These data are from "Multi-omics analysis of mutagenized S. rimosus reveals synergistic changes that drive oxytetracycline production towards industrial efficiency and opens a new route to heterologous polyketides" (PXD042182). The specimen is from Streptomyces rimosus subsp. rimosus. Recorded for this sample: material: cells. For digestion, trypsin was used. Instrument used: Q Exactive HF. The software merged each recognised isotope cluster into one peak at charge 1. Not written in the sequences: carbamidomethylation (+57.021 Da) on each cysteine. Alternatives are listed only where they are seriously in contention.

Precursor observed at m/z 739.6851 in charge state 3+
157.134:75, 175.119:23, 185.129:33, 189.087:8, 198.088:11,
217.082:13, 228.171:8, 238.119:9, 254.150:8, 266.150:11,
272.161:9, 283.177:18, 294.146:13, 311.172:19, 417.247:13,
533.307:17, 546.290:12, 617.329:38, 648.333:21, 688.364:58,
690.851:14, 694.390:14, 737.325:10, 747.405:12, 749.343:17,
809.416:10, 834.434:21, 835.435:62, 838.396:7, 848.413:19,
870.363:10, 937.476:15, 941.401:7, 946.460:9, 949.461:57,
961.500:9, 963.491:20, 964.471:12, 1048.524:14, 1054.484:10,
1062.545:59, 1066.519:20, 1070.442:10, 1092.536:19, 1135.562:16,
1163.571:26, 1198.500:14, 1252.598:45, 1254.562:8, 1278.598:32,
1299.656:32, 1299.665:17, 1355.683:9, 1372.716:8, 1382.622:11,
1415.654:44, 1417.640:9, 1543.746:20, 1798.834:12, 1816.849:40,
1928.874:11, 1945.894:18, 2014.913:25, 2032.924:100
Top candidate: ALSEGTDKHDAEQFAAELER [99%]
Mods: none; Chemical formula: C93H145N27O36; Mass error: -0.5 ppm; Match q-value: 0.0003; Protein match: Peptidase M16 inactive domain protein (SRIMR7_10005, A0ABY3YWU7); Precursor neutral mass: 2216.033 Da; Order not fixed by the main ion series: A1-L2, G5-D7, L18-E19
Explained peaks: y(1)+ +R 175.119, y(3)+ +LE 417.247, y(4)+ +E 546.290, y(5)+ +A 617.329, y(6)+ +A 688.364, y(7)+ +F 835.435, y(8)+ +Q 963.491, y(9)+ +E 1092.536, y(10)+ +A 1163.571, y(11)+ +D 1278.598, y(12)+ +H 1415.654, y(13)+ +K 1543.746, y(16)+ +GTD 1816.849, y(17)+ +E 1945.894, y(18)+ +S 2032.924, b(2)+ +AL 185.129, b(3)+ +S 272.161, b(10)+ 1054.484, b(12)+ +AE 1254.562, b(13)+ +Q 1382.622, y(8)-NH3+ 946.460, y(16)-H2O+ 1798.834, y(17)-NH3+ 1928.874, y(18)-H2O+ 2014.913, b(3)-H2O+ 254.150, a(2)+ 157.134, int. SE-CO 189.087, int. SE 217.082